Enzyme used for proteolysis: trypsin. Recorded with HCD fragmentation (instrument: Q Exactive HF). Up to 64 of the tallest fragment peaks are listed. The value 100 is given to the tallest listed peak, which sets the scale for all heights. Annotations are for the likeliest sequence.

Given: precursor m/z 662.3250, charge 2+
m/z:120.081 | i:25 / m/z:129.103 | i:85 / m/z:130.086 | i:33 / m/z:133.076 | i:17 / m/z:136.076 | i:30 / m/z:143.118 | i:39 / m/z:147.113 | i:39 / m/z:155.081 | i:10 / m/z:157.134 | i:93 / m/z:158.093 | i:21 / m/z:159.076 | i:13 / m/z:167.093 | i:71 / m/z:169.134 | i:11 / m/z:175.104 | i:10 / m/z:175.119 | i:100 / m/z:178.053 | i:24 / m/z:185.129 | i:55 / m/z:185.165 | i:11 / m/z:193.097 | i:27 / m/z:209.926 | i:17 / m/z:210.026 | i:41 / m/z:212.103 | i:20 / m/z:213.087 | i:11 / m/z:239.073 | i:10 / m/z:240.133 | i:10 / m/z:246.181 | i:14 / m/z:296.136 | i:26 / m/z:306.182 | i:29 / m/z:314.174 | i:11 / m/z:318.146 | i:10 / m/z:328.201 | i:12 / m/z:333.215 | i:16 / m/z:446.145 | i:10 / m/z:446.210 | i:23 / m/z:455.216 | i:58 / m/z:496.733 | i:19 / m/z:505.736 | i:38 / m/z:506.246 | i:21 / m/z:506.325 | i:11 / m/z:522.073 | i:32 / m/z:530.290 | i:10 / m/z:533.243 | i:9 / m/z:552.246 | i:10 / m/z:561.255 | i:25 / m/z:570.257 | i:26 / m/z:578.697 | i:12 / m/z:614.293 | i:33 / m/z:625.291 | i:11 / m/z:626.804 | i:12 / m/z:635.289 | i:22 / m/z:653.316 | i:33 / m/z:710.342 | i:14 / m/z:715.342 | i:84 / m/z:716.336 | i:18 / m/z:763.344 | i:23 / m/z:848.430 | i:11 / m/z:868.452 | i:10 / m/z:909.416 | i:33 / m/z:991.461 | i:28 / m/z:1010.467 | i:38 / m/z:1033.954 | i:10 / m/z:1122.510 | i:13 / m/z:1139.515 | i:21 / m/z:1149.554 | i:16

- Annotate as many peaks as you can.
  - 175.119: y1
- 614.293: y4
- 715.342: y5
- 909.416: y6
- 455.216: y6^2
- 1010.467: y7
- 505.736: y7^2
- 1139.515: y8
- 570.257: y8^2
- 626.804: y9^2
- 185.129: b2
- 314.174: b3
- 710.342: b6
- 158.093: y1-17
- 446.210: y6-18^2
- 496.733: y7-18^2
- 561.255: y8-18^2
- 157.134: a2
- 653.316: parent-18^2
- 296.136: int(TH[Carbamidomethyl])
- 120.081: immonium F
- 136.076: immonium Y

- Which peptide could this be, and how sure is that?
  ALETH[Carbamidomethyl]TYFER
Reliability: very likely
Other candidates: none found

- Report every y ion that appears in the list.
  y1, y4, y5, y6, y7, y8 and y9.